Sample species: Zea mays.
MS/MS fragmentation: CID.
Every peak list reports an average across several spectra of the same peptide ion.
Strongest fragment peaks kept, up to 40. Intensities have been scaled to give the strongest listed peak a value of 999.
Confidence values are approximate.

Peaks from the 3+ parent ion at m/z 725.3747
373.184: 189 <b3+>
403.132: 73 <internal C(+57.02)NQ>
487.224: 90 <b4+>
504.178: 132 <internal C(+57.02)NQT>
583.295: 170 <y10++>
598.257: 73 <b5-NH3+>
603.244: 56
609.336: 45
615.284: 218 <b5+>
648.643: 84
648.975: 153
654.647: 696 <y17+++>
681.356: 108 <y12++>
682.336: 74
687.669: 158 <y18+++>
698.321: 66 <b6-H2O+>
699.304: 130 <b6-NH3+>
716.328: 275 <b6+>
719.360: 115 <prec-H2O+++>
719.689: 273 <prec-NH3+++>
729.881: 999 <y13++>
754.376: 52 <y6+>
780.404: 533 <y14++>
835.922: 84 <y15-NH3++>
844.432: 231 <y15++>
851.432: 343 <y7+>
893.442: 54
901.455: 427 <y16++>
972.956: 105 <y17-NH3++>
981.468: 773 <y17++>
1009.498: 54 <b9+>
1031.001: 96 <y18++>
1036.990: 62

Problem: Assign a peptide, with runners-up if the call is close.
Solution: IVC(+57.02)NQTPPVGEKPSLMTFR - 99%